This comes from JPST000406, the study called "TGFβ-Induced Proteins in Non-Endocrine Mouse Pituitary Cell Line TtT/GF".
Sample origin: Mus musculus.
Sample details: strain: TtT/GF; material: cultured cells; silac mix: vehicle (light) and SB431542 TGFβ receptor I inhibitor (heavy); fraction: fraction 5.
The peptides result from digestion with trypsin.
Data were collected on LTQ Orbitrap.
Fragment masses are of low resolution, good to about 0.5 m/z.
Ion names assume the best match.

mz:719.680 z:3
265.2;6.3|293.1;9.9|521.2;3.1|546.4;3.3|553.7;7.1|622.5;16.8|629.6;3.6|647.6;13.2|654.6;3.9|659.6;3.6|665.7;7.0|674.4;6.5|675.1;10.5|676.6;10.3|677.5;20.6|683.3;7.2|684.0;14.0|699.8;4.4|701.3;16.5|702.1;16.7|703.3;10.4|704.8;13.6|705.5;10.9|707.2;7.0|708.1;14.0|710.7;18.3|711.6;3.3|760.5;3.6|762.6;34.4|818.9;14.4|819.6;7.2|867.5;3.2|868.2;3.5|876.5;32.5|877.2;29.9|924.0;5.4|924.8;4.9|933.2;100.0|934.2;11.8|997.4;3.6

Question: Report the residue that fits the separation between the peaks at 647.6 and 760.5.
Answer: They sit 112.9 apart, and that matches leucine or isoleucine (L/I) (residue mass 113.1).

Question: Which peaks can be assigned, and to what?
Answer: 647.6: y5, 760.5: y6 +L, 654.6: y11 2+, 704.8: y12 2+ +T, 762.6: y13 2+ +D, 818.9: y14 2+ +L, 546.4: y14 3+, 876.5: y15 2+ +D, 933.2: y16 2+ +I, 997.4: y17 2+ +E, 293.1: b2 +YE, 521.2: b4 +ID, 867.5: y15-H2O 2+, 924.0: y16-H2O 2+, 265.2: a2

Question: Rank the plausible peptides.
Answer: YEIDLDTSDHAHLEHISR(+6), 0.99